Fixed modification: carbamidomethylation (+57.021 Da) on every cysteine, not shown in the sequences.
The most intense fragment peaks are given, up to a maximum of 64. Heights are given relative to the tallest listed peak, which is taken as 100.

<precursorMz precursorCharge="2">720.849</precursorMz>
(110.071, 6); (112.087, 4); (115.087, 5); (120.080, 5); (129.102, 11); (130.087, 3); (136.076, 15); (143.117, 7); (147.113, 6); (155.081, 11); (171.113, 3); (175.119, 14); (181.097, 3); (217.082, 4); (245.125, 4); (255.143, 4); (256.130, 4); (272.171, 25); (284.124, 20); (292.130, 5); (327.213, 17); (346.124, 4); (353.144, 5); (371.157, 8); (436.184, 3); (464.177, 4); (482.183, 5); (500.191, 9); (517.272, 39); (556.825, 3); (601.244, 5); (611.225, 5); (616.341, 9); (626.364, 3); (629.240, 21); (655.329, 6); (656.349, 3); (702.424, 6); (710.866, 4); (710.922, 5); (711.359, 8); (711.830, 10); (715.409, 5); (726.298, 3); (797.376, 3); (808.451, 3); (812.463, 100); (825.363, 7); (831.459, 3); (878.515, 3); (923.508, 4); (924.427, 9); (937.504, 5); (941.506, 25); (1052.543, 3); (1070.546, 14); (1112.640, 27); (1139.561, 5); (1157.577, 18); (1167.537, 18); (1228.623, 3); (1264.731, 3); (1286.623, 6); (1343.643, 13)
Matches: {"PGESEEPVVPSASR": "99%"}
Molecular formula: C60H97N17O24 | Backbone bonds with an ion: 10 of 13 | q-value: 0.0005 | Taxon: Mus musculus | Peptide ends: one end was not made by the enzyme | Order not shown by the fragments: P10-S13
Explained peaks: {"y8": 812.46, "y5": 517.27, "y9": 941.51, "b6": 629.24, "b3": 284.12, "y11": 1157.58, "y10": 1070.55, "y1": 175.12, "y13": 1343.64, "b2": 155.08, "b9": 924.43, "y6": 616.34, "b4": 371.16, "b8": 825.36, "y12": 1286.62, "a6": 601.24, "b6-H2O": 611.23, "b5-H2O": 482.18, "y11-H2O": 1139.56, "b4-H2O": 353.14, "y7": 715.41, "internal ES": 217.08, "y2-NH3": 245.13, "imm(R-NH3)": 112.09, "internal ESE": 346.12, "a3": 256.13, "y10-H2O": 1052.54, "b7": 726.30}

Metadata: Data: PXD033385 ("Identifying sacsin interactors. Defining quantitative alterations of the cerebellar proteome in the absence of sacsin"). The study's record names Homo sapiens and Mus musculus. Conditions of this sample: strain: C57BL/6; material: cerebellum; genotype: wild type; extract: whole tissue lysate (8 M urea); method: Orbitrap Exploris 480. Cleavage enzyme: trypsin. How were the ions fragmented? By HCD.